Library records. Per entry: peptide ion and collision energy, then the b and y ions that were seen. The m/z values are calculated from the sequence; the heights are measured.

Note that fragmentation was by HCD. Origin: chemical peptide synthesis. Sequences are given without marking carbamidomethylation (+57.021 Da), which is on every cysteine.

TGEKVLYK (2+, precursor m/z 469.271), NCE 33
• 147.1128 → 100 (y1)
• 159.0764 → 45 (b2)
• 258.1448 → 20 (b5++)
• 310.1761 → 26 (y2)
• 418.7475 → 30 (y7++)
• 515.2824 → 20 (b5)
• 522.3286 → 25 (y4)
• 628.3665 → 25 (b6)
• 791.4298 → 28 (b7)
• 836.4876 → 24 (y7)

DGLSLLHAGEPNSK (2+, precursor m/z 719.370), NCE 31
• 147.1128 → 25 (y1)
• 173.0557 → 4 (b2)
• 234.1448 → 24 (y2)
• 286.1397 → 24 (b3)
• 348.1878 → 7 (y3)
• 373.1718 → 27 (b4)
• 420.2039 → 24 (y8++)
• 445.2405 → 88 (y4)
• 476.7460 → 13 (y9++)
• 486.2558 → 15 (b5)
• 533.2880 → 11 (y10++)
• 574.2831 → 6 (y5)
• 576.8040 → 34 (y11++)
• 599.3399 → 12 (b6)
• 631.3046 → 41 (y6)
• 633.3461 → 7 (y12++)
• 661.8568 → 32 (y13++)
• 702.3417 → 65 (y7)
• 736.3988 → 26 (b7)
• 807.4359 → 22 (b8)
• 839.4006 → 100 (y8)
• 864.4574 → 9 (b9)
• 952.4847 → 43 (y9)
• 993.5000 → 50 (b10)
• 1065.5687 → 14 (y10)
• 1152.6007 → 19 (y11)
• 1204.5957 → 10 (b12)
• 1291.6277 → 5 (b13)

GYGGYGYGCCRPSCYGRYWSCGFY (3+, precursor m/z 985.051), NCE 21
• 182.0812 → 21 (y1)
• 221.0921 → 13 (b2)
• 278.1135 → 10 (b3)
• 329.1496 → 11 (y2)
• 335.1350 → 15 (b4)
• 386.1711 → 5 (y3)
• 498.1983 → 17 (b5)
• 546.2017 → 4 (y4)
• 555.2198 → 7 (b6)
• 633.2337 → 7 (y5)
• 718.2795 → 7 (b13++)
• 718.2831 → 7 (b7)
• 775.3046 → 4 (b8)
• 819.3130 → 8 (y6)
• 851.8425 → 5 (y13++)
• 929.8931 → 6 (y14++)
• 1009.9084 → 7 (y15++)
• 1089.9237 → 8 (y16++)
• 1118.4344 → 60 (y17++)
• 1160.9591 → 18 (b19++)
• 1199.9661 → 35 (y18++)
• 1204.4751 → 16 (b20++)
• 1228.4768 → 100 (y19++)
• 1284.4905 → 16 (b21++)
• 1310.0085 → 18 (y20++)
• 1313.0012 → 19 (b22++)
• 1338.5192 → 15 (y21++)
• 1367.0299 → 52 (y22++)
• 1386.5354 → 23 (b23++)

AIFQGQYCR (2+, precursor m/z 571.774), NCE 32
• 175.1190 → 7 (y1)
• 185.1284 → 27 (b2)
• 313.6394 → 1 (y4++)
• 332.1969 → 5 (b3)
• 335.1496 → 9 (y2)
• 342.1501 → 1 (y5++)
• 406.1794 → 4 (y6++)
• 460.2554 → 1 (b4)
• 479.7136 → 8 (y7++)
• 498.2129 → 14 (y3)
• 517.2769 → 1 (b5)
• 536.2557 → 1 (y8++)
• 626.2715 → 8 (y4)
• 683.2930 → 100 (y5)
• 811.3516 → 39 (y6)
• 958.4200 → 58 (y7)
• 968.4294 → 1 (b8)
• 1071.5040 → 1 (y8)

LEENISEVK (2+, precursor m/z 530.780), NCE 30
• 147.1128 → 11 (y1)
• 243.1339 → 59 (b2)
• 246.1812 → 14 (y2)
• 372.1765 → 5 (b3)
• 375.2238 → 5 (y3)
• 409.7163 → 1 (y7++)
• 462.2558 → 30 (y4)
• 474.2376 → 1 (y8++)
• 486.2195 → 5 (b4)
• 575.3399 → 11 (y5)
• 599.3035 → 3 (b5)
• 689.3828 → 24 (y6)
• 815.3781 → 1 (b7)
• 818.4254 → 100 (y7)
• 914.4465 → 1 (b8)
• 947.4680 → 40 (y8)

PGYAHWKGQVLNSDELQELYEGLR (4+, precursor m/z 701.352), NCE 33
• 155.0815 → 3 (b2)
• 175.1190 → 13 (y1)
• 288.2030 → 3 (y2)
• 318.1448 → 5 (b3)
• 319.1689 → 5 (y5++)
• 345.2245 → 39 (y3)
• 375.7109 → 2 (y6++)
• 389.1819 → 6 (b4)
• 413.2207 → 1 (b11+++)
• 451.2350 → 1 (b12+++)
• 474.2671 → 45 (y4)
• 480.2457 → 1 (b13+++)
• 504.2614 → 1 (y8++)
• 513.2512 → 4 (b9++)
• 518.5880 → 11 (b14+++)
• 526.2408 → 13 (b5)
• 560.8035 → 1 (y9++)
• 561.6022 → 9 (b15+++)
• 562.7855 → 7 (b10++)
• 599.2969 → 2 (b16+++)
• 619.3275 → 15 (b11++)
• 637.3304 → 100 (y5)
• 641.9831 → 2 (b17+++)
• 676.3489 → 9 (b12++)
• 684.9973 → 2 (b18+++)
• 712.3202 → 9 (b6)
• 719.8649 → 6 (b13++)
• 750.4145 → 51 (y6)
• 777.3784 → 36 (b14++)
• 840.4152 → 5 (b7)
• 841.8997 → 75 (b15++)
• 879.4570 → 60 (y7)
• 889.4520 → 5 (y15++)
• 897.4366 → 2 (b8)
• 898.4418 → 20 (b16++)
• 953.4813 → 2 (y16++)
• 962.4710 → 12 (b17++)
• 1007.5156 → 23 (y8)
• 1025.4951 → 4 (b9)
• 1026.9923 → 13 (b18++)
• 1083.5343 → 2 (b19++)
• 1120.5997 → 2 (y9)
• 1124.5636 → 5 (b10)
• 1237.6477 → 6 (b11)
• 1351.6906 → 1 (b12)

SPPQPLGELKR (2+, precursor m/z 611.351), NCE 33
• 175.1190 → 13 (y1)
• 185.0921 → 37 (b2)
• 282.1448 → 6 (b3)
• 303.2139 → 1 (y2)
• 406.7531 → 5 (y7++)
• 410.2034 → 15 (b4)
• 416.2980 → 3 (y3)
• 470.7823 → 1 (y8++)
• 507.2562 → 1 (b5)
• 519.3087 → 18 (y9++)
• 545.3406 → 1 (y4)
• 567.8351 → 64 (y10++)
• 602.3621 → 9 (y5)
• 620.3402 → 1 (b6)
• 715.4461 → 3 (y6)
• 806.4043 → 1 (b8)
• 812.4988 → 90 (y7)
• 940.5574 → 12 (y8)
• 1037.6102 → 100 (y9)

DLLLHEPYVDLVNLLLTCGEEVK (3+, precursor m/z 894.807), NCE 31
• 147.1128 → 75 (y1)
• 229.1183 → 36 (b2)
• 246.1812 → 18 (y2)
• 561.2878 → 37 (y5)
• 598.3033 → 53 (b10++)
• 721.3879 → 50 (b6)
• 817.9431 → 21 (b14++)
• 822.3662 → 55 (y7)
• 935.4503 → 57 (y8)
• 981.5040 → 31 (b8)
• 981.5162 → 31 (y17++)
• 1048.5343 → 31 (y9)
• 1061.5663 → 19 (b18++)
• 1080.5724 → 25 (b9)
• 1161.6184 → 19 (y10)
• 1195.5994 → 100 (b10)
• 1308.6835 → 50 (b11)

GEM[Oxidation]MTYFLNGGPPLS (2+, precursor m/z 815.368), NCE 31
• 187.0713 → 4 (b2)
• 316.1867 → 10 (y3)
• 334.1067 → 24 (b3)
• 413.2395 → 100 (y4)
• 465.1472 → 2 (b4)
• 470.2609 → 6 (y5)
• 527.2824 → 5 (y6)
• 566.1949 → 4 (b5)
• 641.3253 → 9 (y7)
• 729.2582 → 5 (b6)
• 754.4094 → 14 (y8)
• 876.3267 → 5 (b7)
• 901.4778 → 7 (y9)
• 1217.4966 → 3 (b11)

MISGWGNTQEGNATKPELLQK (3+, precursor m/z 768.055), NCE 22
• 147.1128 → 1 (y1)
• 245.1318 → 35 (b2)
• 275.1714 → 1 (y2)
• 332.1638 → 10 (b3)
• 388.2554 → 1 (y3)
• 389.1853 → 4 (b4)
• 514.3110 → 1 (y9++)
• 575.2646 → 8 (b5)
• 599.8431 → 2 (y11++)
• 632.2861 → 2 (b6)
• 664.3644 → 3 (y12++)
• 727.4349 → 5 (y6)
• 728.3937 → 4 (y13++)
• 778.9175 → 7 (y14++)
• 835.9390 → 8 (y15++)
• 864.4498 → 58 (y16++)
• 957.4894 → 18 (y17++)
• 986.0002 → 23 (y18++)
• 1029.5161 → 100 (y19++)
• 1086.0582 → 4 (y20++)

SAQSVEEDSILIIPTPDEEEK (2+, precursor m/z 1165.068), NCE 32
• 147.1128 → 2 (y1)
• 159.0764 → 2 (b2)
• 276.1554 → 1 (y2)
• 287.1350 → 5 (b3)
• 374.1670 → 4 (b4)
• 405.1980 → 3 (y3)
• 473.2354 → 4 (b5)
• 534.2406 → 9 (y4)
• 602.2780 → 4 (b6)
• 649.2675 → 1 (y5)
• 731.3206 → 3 (b7)
• 746.3203 → 47 (y6)
• 846.3476 → 4 (b8)
• 847.3680 → 9 (y7)
• 933.3796 → 5 (b9)
• 944.4207 → 100 (y8)
• 1046.4636 → 3 (b10)
• 1057.5048 → 53 (y9)
• 1159.5477 → 5 (b11)
• 1170.5889 → 12 (y10)
• 1272.6318 → 3 (b12)
• 1283.6730 → 13 (y11)
• 1396.7570 → 2 (y12)
• 1483.7891 → 3 (y13)
• 1598.8159 → 2 (y14)
• 1856.9011 → 2 (y16)